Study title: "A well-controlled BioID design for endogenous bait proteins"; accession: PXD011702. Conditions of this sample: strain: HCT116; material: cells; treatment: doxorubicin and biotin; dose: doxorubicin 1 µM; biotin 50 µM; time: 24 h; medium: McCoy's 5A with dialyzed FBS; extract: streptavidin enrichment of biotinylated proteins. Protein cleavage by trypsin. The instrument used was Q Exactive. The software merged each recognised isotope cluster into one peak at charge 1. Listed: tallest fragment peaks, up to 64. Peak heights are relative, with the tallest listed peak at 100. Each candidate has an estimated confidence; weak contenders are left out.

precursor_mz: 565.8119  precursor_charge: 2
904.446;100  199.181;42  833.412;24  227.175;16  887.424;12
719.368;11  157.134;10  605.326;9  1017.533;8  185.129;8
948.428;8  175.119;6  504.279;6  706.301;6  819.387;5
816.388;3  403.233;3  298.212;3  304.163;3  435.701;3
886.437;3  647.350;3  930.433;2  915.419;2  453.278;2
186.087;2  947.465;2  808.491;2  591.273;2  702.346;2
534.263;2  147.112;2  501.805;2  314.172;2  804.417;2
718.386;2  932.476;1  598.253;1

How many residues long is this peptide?
10 residues.

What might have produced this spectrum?
LIANNTTVER (confidence 0.99)

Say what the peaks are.
175.119: y(1), 304.163: y(2), 403.233: y(3), 504.279: y(4), 605.326: y(5), 719.368: y(6), 833.412: y(7), 904.446: y(8), 1017.533: y(9), 227.175: b(2), 298.212: b(3), 702.346: y(6)-NH3, 816.388: y(7)-NH3, 886.437: y(8)-H2O, 887.424: y(8)-NH3, 199.181: a(2), 157.134: int(IA-CO), 185.129: int(IA), 186.087: int(AN)